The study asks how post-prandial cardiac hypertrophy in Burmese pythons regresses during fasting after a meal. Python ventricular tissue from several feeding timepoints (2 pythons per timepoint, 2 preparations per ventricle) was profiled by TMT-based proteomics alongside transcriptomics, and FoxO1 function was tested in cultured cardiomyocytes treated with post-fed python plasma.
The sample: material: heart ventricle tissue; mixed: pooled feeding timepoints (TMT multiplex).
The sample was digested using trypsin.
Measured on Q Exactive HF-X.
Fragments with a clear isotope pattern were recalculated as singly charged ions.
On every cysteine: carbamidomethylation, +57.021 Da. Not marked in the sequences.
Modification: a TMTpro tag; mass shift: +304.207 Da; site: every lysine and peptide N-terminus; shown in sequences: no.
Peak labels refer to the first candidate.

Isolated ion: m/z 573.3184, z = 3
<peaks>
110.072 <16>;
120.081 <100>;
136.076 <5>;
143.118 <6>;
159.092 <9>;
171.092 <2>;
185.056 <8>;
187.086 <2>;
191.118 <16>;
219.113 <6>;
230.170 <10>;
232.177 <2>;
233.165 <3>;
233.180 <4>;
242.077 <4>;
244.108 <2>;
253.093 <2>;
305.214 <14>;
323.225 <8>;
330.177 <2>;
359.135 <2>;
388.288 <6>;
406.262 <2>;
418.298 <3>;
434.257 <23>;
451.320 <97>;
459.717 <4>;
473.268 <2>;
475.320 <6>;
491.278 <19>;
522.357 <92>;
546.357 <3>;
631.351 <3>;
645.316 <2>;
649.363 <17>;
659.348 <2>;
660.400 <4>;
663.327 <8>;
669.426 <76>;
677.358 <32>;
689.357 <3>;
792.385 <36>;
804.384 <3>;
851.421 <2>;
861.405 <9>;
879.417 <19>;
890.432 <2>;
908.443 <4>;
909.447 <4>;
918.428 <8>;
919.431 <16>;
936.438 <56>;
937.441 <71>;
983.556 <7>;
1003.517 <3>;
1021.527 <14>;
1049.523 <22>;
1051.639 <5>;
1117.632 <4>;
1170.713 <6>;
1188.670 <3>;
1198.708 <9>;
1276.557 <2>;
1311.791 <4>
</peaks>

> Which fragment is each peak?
{"120.081": "immonium F", "451.320": "y1", "522.357": "y2", "669.426": "y3", "936.438": "b6", "792.385": "b4", "677.358": "b3", "434.257": "b1", "1049.523": "b7", "879.417": "b5", "491.278": "b2", "649.363": "a3", "191.118": "int(FA-CO)", "1021.527": "a7", "305.214": "cleaved tag", "861.405": "b5-H2O", "159.092": "immonium W", "918.428": "b6-H2O", "219.113": "int(FA)", "908.443": "a6", "244.108": "int(GW)", "851.421": "a5", "406.262": "a1", "659.348": "b3-H2O", "359.135": "int(GWD)", "473.268": "b2-H2O"}

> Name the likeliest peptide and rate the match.
1. EGWDSGIFAK (firm, 99%)

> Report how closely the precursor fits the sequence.
The computed m/z is 573.3183; the error is therefore +0.1 ppm.

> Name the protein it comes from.
acetyl-CoA C-acetyltransferase (ACAT1, A0A9F2R6Q9), residues 212 to 221.